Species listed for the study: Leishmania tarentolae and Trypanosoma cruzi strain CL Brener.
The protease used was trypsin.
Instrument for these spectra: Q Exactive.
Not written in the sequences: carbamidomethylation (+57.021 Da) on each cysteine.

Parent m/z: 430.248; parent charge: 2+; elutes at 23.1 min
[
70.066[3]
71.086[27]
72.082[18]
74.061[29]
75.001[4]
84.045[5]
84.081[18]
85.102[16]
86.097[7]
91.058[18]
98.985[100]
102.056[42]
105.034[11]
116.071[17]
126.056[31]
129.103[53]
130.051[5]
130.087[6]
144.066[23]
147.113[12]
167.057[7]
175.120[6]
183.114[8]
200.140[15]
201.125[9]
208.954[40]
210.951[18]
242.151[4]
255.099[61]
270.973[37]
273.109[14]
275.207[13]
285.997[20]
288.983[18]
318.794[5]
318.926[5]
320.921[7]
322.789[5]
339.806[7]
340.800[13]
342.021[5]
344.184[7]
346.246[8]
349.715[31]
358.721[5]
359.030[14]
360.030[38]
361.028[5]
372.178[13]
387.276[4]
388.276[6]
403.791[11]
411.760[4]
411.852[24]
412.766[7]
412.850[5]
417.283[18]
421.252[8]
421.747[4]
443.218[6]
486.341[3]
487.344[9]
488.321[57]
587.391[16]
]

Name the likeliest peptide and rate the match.
[Acetyl]-TEVAAAKK
Certainty: almost certain
Other contenders: none

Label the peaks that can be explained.
255.099 b2-H2O, 488.321 y5, 129.103 y1-H2O, 102.056 Imm-E, 349.715 y7-H2O++, 74.061 Imm-T, 144.066 b1, 84.081 Imm-K-NH3, 417.283 y4, 72.082 Imm-V, 116.071 a1, 587.391 y6, 273.109 b2, 275.207 y2, 372.178 b3, 147.113 y1, 346.246 y3, 344.184 a3, 130.087 y1-NH3, 443.218 b4, 84.045 Imm-E-H2O, 358.721 y7++, 242.151 internal VAA

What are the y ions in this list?
y1, y2, y3, y4, y5, y6 and y7.